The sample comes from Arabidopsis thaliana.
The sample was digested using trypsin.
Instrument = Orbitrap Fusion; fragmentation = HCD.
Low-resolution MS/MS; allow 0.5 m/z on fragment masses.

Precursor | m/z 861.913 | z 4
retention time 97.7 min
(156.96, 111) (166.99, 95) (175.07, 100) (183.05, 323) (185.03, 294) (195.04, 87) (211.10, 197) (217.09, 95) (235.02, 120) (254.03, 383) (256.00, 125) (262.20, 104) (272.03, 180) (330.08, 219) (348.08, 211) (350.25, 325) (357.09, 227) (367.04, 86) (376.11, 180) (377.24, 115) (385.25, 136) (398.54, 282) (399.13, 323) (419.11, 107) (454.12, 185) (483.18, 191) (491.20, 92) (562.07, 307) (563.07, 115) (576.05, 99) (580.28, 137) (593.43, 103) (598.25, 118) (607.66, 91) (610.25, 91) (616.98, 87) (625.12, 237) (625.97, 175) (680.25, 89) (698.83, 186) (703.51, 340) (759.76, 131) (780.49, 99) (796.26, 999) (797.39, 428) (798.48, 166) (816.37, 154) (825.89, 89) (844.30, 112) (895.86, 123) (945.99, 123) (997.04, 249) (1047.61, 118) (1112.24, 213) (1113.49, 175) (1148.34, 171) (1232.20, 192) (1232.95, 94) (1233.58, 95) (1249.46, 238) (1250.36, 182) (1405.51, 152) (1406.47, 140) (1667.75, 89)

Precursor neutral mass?
Subtract 1.00728 from the m/z and multiply the result by 4: 3443.623 Da.

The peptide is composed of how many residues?
The peptide is 34 residues long.

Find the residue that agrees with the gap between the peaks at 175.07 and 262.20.
The spacing of 87.13 matches serine (S), whose residue mass is 87.03.

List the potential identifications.
SSPLPSYYSPATTTTTASLIGVHGSGDPHADNSR (prob. 0.98)

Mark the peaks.
ion	m/z
b2-18 or y1-18	156.96
y1	175.07
b3-18	254.03
y2	262.20
b3	272.03
y6^2	350.25
a4	357.09
y3	376.11
b4	385.25
y7^2	399.13
y4	491.20
y5	562.07
y5 13C	563.07
y14^2	703.51
y15^2 or y23-18^3	759.76
y7	796.26
y7 13C	797.39
y16^2	816.37
y18^2	895.86
y19^2	945.99
y11	1112.24
y23^2	1148.34
y25^2	1232.20
b12-18	1233.58
y12	1249.46
y12 13C	1250.36
y14	1405.51
y14 13C	1406.47

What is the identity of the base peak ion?
You are looking at y7 at m/z 796.26, which corresponds to the last 7 residues (PHADNSR), charge 1+.

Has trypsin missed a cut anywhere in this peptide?
Zero.